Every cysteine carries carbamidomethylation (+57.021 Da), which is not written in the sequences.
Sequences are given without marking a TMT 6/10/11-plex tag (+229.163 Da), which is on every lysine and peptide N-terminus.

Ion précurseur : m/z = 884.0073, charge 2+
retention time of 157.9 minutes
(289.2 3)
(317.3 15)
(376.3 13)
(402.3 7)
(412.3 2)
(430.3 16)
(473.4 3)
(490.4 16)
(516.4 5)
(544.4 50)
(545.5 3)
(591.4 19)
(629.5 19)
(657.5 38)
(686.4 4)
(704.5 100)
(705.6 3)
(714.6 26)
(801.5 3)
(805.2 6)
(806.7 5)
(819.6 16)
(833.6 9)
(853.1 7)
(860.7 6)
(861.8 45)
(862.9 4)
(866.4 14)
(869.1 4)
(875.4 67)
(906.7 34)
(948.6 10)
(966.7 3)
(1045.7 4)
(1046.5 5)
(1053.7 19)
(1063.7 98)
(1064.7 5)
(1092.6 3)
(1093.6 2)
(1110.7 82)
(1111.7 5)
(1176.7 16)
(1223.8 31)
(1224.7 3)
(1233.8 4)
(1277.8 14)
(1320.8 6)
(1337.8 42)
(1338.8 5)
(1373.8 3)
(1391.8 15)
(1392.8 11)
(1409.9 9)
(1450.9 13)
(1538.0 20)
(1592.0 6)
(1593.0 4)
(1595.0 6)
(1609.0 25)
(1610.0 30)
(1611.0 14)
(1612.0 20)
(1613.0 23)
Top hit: SINLGFSDLTNK 99%
Mods: only the fixed ones; Formula: C73[13C]8H133N17[15N]2O24; Error: +1.2 ppm; Bonds covered: 11 of 11; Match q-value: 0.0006; From protein: FACT complex subunit SPT16 (SUPT16H, Q9Y5B9); Measured neutral mass: 1766.000 Da; Specificity: one end was not made by the enzyme; Order not shown by the fragments: none
Fragment ions: 289.2 a1 | 317.3 b1 | 376.3 y1 | 402.3 a2 | 412.3 b2-H2O | 430.3 b2 | 473.4 y2-NH3 | 490.4 y2 | 516.4 a3 | 544.4 b3 | 545.5 b3 iso1 | 591.4 y3 | 629.5 a4 | 657.5 b4 | 704.5 y4 | 705.6 y4 iso1 | 714.6 b5 | 801.5 y5-H2O | 819.6 y5 | 833.6 a6 | 861.8 b6 | 862.9 b6 iso1 | 875.4 parent-H2O 2+ | 906.7 y6 | 948.6 b7 | 1045.7 b8-H2O | 1046.5 b8-NH3 | 1053.7 y7 | 1063.7 b8 | 1064.7 b8 iso1 | 1092.6 y8-H2O | 1110.7 y8 | 1111.7 y8 iso1 | 1176.7 b9 | 1223.8 y9 | 1224.7 y9 iso1 | 1277.8 b10 | 1320.8 y10-NH3 | 1337.8 y10 | 1338.8 y10 iso1 | 1373.8 b11-H2O | 1391.8 b11 | 1392.8 b11 iso1 | 1450.9 y11

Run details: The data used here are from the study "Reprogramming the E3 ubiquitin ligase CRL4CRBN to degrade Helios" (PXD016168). The sample was obtained from Homo sapiens. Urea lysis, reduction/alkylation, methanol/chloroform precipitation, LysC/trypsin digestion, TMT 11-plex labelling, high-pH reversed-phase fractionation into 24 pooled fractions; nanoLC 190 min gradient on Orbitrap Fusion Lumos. The sample: run type: fraction series; strain: Jurkat; material: cells; health: T-cell acute lymphoblastic leukemia cell line; time: 4 hours; tmt channels: vehicle (DMSO) x3, ALV1 1 µM, ALV2 1 µM; fraction: 20. Digestion of the proteins employed trypsin. Fragmentation: CID; instrument: Orbitrap Fusion Lumos. Fragment masses are of low resolution, good to about 0.5 m/z.